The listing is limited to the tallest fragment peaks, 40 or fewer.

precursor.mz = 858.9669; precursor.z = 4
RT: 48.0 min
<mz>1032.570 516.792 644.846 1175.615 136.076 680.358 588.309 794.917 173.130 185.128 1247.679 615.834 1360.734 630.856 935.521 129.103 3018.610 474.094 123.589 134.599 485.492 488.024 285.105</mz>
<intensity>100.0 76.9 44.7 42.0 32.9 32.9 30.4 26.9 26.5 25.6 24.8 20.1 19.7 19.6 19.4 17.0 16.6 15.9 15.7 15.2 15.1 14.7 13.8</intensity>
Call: ALENSLPHLAELALGGTAVGTGLNTPAGYDVLVAK
Confidence in the match: 60%
Also possible: none found
Precursor neutral mass: 3431.838 Da
Interpreted peaks: 935.521 (y9), 1032.570 (y10), 516.792 (y10^2+), 1247.679 (y12), 1360.734 (y13), 185.128 (b2), 1175.615 (b11), 588.309 (b11^2+), 644.846 (b12^2+), 680.358 (b13^2+), 129.103 (y1-18), 136.076 (immonium Y)

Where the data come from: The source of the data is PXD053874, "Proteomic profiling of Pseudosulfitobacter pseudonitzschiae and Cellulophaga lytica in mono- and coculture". The study covers Cellulophaga lytica and Pseudosulfitobacter pseudonitzschiae. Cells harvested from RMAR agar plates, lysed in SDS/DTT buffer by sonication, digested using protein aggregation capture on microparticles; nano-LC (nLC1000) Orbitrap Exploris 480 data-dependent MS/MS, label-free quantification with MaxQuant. Experimental condition: material: cells from agar colonies; medium: RMAR agar (1.2% agar). The protease used was trypsin. Fragmentation was carried out by HCD, with Orbitrap Exploris 480 as the instrument.